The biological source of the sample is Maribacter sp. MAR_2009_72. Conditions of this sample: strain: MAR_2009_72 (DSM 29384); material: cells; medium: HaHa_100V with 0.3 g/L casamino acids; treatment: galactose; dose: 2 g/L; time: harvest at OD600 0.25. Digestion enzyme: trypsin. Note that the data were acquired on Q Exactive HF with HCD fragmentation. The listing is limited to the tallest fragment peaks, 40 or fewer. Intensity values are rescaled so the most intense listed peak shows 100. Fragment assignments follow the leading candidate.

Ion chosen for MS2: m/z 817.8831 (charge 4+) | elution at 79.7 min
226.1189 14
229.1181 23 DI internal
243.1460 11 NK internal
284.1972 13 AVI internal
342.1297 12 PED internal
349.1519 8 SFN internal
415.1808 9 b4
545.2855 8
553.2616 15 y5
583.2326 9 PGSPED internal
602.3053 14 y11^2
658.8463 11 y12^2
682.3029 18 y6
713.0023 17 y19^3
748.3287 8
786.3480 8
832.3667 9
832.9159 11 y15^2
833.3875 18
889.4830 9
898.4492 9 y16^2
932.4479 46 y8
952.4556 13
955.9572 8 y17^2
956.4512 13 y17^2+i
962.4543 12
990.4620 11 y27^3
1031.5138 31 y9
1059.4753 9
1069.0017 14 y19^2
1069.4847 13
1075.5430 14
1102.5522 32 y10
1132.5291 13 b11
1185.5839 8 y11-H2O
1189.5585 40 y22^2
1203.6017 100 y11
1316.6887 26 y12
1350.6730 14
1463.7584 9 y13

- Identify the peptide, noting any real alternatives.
  * ADIDSFNKPGSPEDMSNFITAVIHEGSFDK | 99%

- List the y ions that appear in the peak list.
  y5, y6, y8, y9, y10, y11, y12, y13, y15, y16, y17, y19, y22 and y27.

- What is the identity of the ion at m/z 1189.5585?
  Ion: y22^2. m/z: 1189.5585. Corresponds to the last 22 residues (PGSPEDMSNFITAVIHEGSFDK), charge 2+.